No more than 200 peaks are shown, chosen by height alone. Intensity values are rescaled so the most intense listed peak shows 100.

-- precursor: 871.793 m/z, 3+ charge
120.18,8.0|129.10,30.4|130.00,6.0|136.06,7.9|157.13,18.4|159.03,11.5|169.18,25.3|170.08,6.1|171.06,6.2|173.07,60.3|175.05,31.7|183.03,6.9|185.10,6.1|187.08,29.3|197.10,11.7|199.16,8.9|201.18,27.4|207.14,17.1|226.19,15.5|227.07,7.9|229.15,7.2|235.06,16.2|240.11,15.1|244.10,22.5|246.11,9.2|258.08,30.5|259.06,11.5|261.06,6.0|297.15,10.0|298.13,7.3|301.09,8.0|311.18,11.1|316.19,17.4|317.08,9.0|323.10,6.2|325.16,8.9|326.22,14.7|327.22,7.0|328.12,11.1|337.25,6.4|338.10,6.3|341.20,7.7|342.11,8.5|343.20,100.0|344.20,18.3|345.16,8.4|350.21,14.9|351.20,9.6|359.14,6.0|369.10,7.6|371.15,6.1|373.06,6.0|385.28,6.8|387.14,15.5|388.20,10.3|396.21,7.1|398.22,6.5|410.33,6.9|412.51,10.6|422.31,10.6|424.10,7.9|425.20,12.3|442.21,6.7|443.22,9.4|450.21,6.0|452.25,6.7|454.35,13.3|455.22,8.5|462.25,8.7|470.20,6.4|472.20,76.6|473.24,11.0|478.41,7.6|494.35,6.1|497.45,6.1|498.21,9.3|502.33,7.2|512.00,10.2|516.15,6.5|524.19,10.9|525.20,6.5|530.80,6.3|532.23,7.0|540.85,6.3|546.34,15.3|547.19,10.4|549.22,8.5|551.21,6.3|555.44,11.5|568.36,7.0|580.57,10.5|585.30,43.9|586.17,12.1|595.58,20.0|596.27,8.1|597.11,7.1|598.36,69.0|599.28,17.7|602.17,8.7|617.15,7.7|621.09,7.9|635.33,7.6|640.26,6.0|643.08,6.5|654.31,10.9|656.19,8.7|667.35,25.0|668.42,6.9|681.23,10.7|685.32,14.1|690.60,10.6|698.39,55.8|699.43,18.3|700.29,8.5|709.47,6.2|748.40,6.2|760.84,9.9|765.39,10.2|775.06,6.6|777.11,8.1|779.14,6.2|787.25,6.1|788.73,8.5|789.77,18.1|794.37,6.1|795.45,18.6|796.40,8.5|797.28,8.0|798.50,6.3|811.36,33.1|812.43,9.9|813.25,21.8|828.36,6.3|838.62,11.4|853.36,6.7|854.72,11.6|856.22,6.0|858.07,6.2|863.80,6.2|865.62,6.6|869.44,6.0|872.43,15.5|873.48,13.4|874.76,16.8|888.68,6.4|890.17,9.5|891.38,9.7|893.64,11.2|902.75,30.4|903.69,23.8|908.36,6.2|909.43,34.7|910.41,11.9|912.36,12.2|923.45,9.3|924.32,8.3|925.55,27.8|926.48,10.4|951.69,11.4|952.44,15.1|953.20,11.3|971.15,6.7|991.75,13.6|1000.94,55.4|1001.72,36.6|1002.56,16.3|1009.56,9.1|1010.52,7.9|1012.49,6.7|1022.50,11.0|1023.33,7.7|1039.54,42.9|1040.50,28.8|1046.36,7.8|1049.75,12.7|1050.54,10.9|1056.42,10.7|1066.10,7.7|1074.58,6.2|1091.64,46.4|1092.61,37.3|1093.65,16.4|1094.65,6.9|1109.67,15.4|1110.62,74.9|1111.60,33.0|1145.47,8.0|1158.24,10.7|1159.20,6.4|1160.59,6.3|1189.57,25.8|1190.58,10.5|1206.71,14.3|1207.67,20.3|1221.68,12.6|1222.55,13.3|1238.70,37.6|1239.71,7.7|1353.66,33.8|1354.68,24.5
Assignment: SLGEEPVGGLGSLLDPAKKS[Phospho]PIAAAR
Probability correct: 0.99
Modified residues: phosphorylation on S20
Molecular formula: C111H190N31O39P
Calculated monoisotopic mass: 2612.3575 Da
Cleavages seen: 13 of 25
Precursor neutral mass: 2612.357 Da
Stretches of unproven order: S1-L2, G8-L13, L14-D15, P16-K18, P21-A24
Fragment matches:
175.05	y1
246.11	y2
598.36	y6
765.39	y7
893.64	y8
1189.57	y11
709.47	y13²⁺
951.69	y19²⁺
1000.94	y20²⁺
1049.75	y21²⁺
201.18	b2
258.08	b3
387.14	b4
516.15	b5
157.13	y1-H2O
667.35	y7-H3PO4
795.45	y8-H3PO4
1074.58	y10-H2O
1091.64	y11-H3PO4
1206.71	y12-H3PO4
902.75	y19-H3PO4²⁺
240.11	b3-H2O
173.07	a2
923.45	y9-H3PO4 or y18²⁺
599.28	y6 iso1
668.42	y7-H3PO4 iso1
796.40	y8-H3PO4 iso1
1190.58	y11 iso1

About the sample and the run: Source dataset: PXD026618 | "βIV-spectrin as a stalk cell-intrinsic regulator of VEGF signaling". In terms of species, the sample is from Mus musculus. Sample details: material: endothelial cells. The spectra were recorded on Orbitrap Fusion Lumos. MS2 resolution: low (0.5 m/z tolerance).